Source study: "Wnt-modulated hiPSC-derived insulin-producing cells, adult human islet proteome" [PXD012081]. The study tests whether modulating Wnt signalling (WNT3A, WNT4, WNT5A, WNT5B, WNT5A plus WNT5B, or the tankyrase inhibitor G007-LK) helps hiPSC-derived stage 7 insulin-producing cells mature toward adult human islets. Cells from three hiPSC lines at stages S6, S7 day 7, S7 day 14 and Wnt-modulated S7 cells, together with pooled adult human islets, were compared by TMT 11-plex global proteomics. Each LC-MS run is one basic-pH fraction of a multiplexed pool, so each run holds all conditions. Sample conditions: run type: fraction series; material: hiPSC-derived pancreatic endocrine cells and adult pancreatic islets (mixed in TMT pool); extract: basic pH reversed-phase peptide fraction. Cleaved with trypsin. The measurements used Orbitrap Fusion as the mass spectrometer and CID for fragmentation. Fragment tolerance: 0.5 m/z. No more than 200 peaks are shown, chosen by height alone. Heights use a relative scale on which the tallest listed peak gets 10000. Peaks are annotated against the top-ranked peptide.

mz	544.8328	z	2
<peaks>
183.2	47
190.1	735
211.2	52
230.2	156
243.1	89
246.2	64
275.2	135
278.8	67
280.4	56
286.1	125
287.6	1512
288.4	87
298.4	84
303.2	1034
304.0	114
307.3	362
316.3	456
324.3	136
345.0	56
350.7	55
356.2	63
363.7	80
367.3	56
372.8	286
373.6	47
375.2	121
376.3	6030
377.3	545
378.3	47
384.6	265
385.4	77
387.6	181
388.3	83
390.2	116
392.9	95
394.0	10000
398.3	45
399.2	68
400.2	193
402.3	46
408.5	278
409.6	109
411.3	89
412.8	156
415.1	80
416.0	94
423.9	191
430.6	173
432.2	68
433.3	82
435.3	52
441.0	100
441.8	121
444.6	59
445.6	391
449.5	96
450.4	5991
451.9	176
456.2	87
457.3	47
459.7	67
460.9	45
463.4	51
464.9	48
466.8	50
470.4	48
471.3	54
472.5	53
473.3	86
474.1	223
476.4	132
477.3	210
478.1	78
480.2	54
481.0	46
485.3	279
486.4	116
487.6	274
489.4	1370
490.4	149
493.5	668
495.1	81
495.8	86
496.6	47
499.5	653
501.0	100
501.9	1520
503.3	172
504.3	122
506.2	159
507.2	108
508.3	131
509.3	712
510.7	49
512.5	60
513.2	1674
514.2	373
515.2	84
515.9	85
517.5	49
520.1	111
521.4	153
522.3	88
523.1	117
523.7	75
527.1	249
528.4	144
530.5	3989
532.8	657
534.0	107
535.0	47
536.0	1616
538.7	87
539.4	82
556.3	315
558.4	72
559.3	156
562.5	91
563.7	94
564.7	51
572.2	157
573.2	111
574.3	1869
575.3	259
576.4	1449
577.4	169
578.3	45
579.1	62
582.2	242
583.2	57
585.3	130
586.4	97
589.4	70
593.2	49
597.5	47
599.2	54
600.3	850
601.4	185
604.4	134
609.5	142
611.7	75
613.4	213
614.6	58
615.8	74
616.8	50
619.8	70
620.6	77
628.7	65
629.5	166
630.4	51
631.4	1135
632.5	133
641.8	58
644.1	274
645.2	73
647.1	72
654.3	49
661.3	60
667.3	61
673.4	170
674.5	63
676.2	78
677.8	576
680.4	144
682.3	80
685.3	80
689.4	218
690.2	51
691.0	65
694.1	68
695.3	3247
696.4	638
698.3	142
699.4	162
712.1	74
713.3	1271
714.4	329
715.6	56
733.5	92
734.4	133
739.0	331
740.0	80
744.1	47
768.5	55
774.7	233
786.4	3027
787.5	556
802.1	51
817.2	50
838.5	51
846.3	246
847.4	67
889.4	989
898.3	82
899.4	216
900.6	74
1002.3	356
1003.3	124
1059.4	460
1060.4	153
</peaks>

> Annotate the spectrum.
y1 at 376.3 | y2 at 489.4 | y3 at 576.4 | y4 at 689.4 | y5 at 786.4 | y5(2+) at 394.0 | y6(2+) at 450.4 | b1 at 190.1 | b2 at 303.2 | b4 at 513.2 | b5 at 600.3 | b6 at 713.3 | b6-H2O at 695.3 | a4 at 485.3 | prec-H2O(2+) at 536.0 | y1 M+1 at 377.3 | y2 M+1 at 490.4 | b4 M+1 at 514.2 | y3 M+1 at 577.4 | b5 M+1 at 601.4 | y4 M+1 at 690.2 | b6-H2O M+1 at 696.4 | b6 M+1 at 714.4 | y5 M+1 at 787.5

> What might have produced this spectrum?
[+42.0106]-M[+15.9949]LPLSIK[+229.1629]
How sure: 99%

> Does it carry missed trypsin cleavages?
No missed cleavages.